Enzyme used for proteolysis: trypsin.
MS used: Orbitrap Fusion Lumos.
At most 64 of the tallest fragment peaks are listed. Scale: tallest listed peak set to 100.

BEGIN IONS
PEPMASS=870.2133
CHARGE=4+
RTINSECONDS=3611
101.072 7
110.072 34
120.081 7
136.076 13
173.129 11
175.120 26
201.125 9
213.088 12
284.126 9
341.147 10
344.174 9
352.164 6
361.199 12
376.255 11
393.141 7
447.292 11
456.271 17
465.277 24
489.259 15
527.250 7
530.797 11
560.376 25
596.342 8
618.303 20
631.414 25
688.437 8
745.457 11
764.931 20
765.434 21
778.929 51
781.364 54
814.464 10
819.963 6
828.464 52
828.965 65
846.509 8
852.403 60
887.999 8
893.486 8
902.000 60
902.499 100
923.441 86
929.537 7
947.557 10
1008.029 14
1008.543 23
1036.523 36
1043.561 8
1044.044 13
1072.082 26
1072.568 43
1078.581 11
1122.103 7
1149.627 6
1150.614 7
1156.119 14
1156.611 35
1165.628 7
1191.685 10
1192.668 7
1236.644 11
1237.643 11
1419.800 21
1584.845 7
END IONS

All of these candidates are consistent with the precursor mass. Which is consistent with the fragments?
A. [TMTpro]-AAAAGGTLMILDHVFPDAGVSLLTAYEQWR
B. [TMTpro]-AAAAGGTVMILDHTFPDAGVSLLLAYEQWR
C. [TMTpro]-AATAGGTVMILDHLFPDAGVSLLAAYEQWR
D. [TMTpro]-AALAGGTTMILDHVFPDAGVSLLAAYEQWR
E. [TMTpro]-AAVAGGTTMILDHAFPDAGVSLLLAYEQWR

It's D: [TMTpro]-AALAGGTTMILDHVFPDAGVSLLAAYEQWR.

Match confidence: 0.99
Ion assignments:
b15++ isotope 902.50
y7 923.44
b14++ isotope 828.97
y6 852.40
b15++ 902.00
y5 781.36
b14++ 828.46
b13++ 778.93
y8 1036.52
b21-H2O++ isotope 1156.61
immonium H 110.07
y1 175.12
b19++ 1072.08
b3 560.38
b4 631.41
b12 1419.80
y4 618.30
y3 489.26
b17++ 1008.03
b21-H2O++ 1156.12
immonium Y 136.08
PD internal 213.09
y2 361.20
b2 447.29
b1 376.26
b9 1078.58
b6 745.46
SL-CO internal 173.13
y10 isotope 1237.64
y10 1236.64
b10 1191.69
PDAG internal 341.15
b8 947.56
PDA internal 284.13
SL internal 201.13
y2-NH3 344.17
b18++ 1043.56
b5 688.44
b7 846.51
b8-H2O 929.54
immonium F 120.08
PDAGVS internal 527.25
immonium Q 101.07
DHV internal 352.16
y9 1149.63